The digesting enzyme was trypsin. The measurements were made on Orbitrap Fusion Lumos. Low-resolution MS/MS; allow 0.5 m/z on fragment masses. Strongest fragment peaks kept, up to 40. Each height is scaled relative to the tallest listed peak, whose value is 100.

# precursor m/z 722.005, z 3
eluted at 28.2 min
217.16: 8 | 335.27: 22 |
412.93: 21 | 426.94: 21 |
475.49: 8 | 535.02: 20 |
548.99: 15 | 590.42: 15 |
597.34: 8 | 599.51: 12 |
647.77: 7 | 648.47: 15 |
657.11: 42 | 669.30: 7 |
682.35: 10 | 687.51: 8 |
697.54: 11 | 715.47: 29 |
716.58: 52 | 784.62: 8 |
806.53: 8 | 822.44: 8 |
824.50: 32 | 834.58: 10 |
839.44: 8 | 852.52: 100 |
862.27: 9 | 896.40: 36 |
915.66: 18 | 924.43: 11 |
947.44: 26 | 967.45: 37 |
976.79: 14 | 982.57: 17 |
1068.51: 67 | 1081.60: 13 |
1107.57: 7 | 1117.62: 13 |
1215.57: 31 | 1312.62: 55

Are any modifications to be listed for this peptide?
Yes. To report: carbamidomethylation on C18.

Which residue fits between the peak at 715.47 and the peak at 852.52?
Delta = 137.05; match: histidine (H) (residue mass 137.06).

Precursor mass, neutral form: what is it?
Using (m/z − 1.00728) × 3, the mass is 2162.993 Da.

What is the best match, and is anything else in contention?
GRLDVSSHPFTAGNQFDC[Carbamidomethyl]R (0.99)

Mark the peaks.
335.27 (y2); 597.34 (y4); 839.44 (y6); 896.40 (y7); 967.45 (y8); 1068.51 (y9); 535.02 (y9²⁺); 1215.57 (y10); 1312.62 (y11); 657.11 (y11²⁺); 862.27 (y15²⁺); 715.47 (b7); 852.52 (b8); 426.94 (b8²⁺); 475.49 (b9²⁺); 548.99 (b10²⁺); 599.51 (b11²⁺); 784.62 (b15²⁺); 915.66 (b17²⁺); 822.44 (y6-NH3); 647.77 (y11-H2O²⁺); 590.42 (b11-H2O²⁺); 687.51 (a7); 824.50 (a8)

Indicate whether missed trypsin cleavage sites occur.
1 altogether: after R2.